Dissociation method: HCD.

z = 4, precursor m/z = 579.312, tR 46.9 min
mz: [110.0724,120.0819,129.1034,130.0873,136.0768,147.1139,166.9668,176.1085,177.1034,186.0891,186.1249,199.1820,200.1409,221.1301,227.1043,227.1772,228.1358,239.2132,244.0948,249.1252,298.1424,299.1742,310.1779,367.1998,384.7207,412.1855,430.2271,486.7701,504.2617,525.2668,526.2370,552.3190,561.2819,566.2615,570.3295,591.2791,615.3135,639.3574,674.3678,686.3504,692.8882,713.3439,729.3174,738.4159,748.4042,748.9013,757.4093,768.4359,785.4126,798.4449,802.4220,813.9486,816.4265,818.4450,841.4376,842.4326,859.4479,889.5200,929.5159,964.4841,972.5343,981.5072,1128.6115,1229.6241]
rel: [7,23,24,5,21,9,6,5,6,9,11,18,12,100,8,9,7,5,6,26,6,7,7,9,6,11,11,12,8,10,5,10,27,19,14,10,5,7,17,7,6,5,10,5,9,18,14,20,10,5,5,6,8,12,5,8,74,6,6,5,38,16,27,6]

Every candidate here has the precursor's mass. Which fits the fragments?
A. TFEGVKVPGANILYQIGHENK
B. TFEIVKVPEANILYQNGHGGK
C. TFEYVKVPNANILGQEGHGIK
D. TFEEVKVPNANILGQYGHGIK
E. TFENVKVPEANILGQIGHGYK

TFENVKVPEANILGQIGHGYK, candidate E. Matched b and y ions by option: 2 for A, 2 for B, 2 for C, 11 for D and 17 for E.

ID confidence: very strong
Matched peaks: 147.1139 -> y1+ | 310.1779 -> y2+ | 367.1998 -> y3+ | 504.2617 -> y4+ | 561.2819 -> y5+ | 674.3678 -> y6+ | 802.4220 -> y7+ | 859.4479 -> y8+ | 430.2271 -> y8++ | 972.5343 -> y9+ | 486.7701 -> y9++ | 748.9013 -> y14++ | 249.1252 -> b2+ | 591.2791 -> b5+ | 818.4450 -> b7+ | 1229.6241 -> b11+ | 615.3135 -> b11++ | 129.1034 -> y1-H2O+ | 130.0873 -> y1-NH3+ | 748.4042 -> b14-NH3++ | 221.1301 -> a2+ | 186.0891 -> int AN | 199.1820 -> int IL-CO | 200.1409 -> int NI-CO | 227.1043 -> int PE | 227.1772 -> int IL | 228.1358 -> int NI | 244.0948 -> int EN | 298.1424 -> int PEA | 299.1742 -> int ANI | 412.1855 -> int PEAN | 525.2668 -> int PEANI | 110.0724 -> Imm-H | 120.0819 -> Imm-F | 136.0768 -> Imm-Y